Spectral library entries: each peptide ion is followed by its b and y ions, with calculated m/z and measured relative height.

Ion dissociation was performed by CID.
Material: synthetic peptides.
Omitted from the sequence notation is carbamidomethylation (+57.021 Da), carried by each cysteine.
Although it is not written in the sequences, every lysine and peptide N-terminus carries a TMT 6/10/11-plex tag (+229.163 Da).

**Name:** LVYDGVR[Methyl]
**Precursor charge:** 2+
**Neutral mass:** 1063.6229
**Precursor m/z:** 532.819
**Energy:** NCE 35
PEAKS
1. 189.135|12.0 [y1]
2. 230.629|9.0 [y4 2+]
3. 288.203|1.0 [y2]
4. 343.254|11.0 [b1]
5. 345.224|84.0 [y3]
6. 442.323|14.0 [b2]
7. 460.251|9.0 [y4]
8. 605.386|8.0 [b3]
9. 623.315|12.0 [y5]
10. 720.413|100.0 [b4]
11. 722.383|19.0 [y6]
12. 777.434|8.0 [b5]
13. 876.503|14.0 [b6]
END

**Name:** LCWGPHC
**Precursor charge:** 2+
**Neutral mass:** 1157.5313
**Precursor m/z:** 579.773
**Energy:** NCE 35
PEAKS
1. 179.048|4.0 [y1]
2. 235.594|8.0 [y4 2+]
3. 316.107|14.0 [y2]
4. 343.254|5.0 [b1]
5. 413.160|14.0 [y3]
6. 470.182|11.0 [y4]
7. 490.752|100.0 [b6 2+]
8. 503.285|17.0 [b2]
9. 656.261|10.0 [y5]
10. 689.364|28.0 [b3]
11. 746.386|98.0 [b4]
12. 816.292|6.0 [y6]
13. 843.438|10.0 [b5]
14. 980.497|16.0 [b6]
END

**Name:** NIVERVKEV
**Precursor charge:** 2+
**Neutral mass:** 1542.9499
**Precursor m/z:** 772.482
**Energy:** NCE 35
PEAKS
1. 247.129|1.0 [y2]
2. 344.213|16.0 [b1]
3. 421.258|1.0 [b5 2+]
4. 430.282|13.0 [y5 2+]
5. 457.297|27.0 [b2]
6. 470.793|1.0 [b6 2+]
7. 494.803|2.0 [y6 2+]
8. 544.337|5.0 [y7 2+]
9. 556.366|86.0 [b3]
10. 600.879|6.0 [y8 2+]
11. 604.387|11.0 [y3]
12. 649.421|25.0 [b7 2+]
13. 685.408|44.0 [b4]
14. 703.455|12.0 [y4]
15. 713.943|100.0 [b8 2+]
16. 841.509|9.0 [b5]
17. 859.556|26.0 [y5]
18. 940.578|5.0 [b6]
19. 988.599|8.0 [y6]
20. 1087.667|13.0 [y7]
21. 1200.751|7.0 [y8]
22. 1297.836|4.0 [b7]
END

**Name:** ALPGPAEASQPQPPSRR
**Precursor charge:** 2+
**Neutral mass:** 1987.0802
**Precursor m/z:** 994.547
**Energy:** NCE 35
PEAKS
1. 301.207|33.3 [b1]
2. 414.291|86.1 [b2]
3. 511.344|5.6 [b3]
4. 562.302|5.6 [y10 2+]
5. 568.366|13.9 [b4]
6. 612.358|19.4 [y5]
7. 710.868|11.1 [y13 2+]
8. 736.456|11.1 [b6]
9. 739.379|5.6 [y14 2+]
10. 740.416|2.8 [y6]
11. 787.905|100.0 [y15 2+]
12. 837.469|27.8 [y7]
13. 844.447|27.8 [y16 2+]
14. 865.498|75.0 [b7]
15. 907.492|100.0 [b16 2+]
16. 936.535|16.7 [b8]
17. 965.528|80.6 [y8]
18. 1023.567|11.1 [b9]
19. 1052.560|5.6 [y9]
20. 1123.597|58.3 [y10]
21. 1151.626|41.7 [b10]
22. 1252.639|2.8 [y11]
23. 1376.737|58.3 [b12]
24. 1420.729|8.3 [y13]
25. 1477.751|5.6 [y14]
26. 1574.803|38.9 [y15]
27. 1657.875|2.8 [b15]
28. 1813.976|80.6 [b16]
END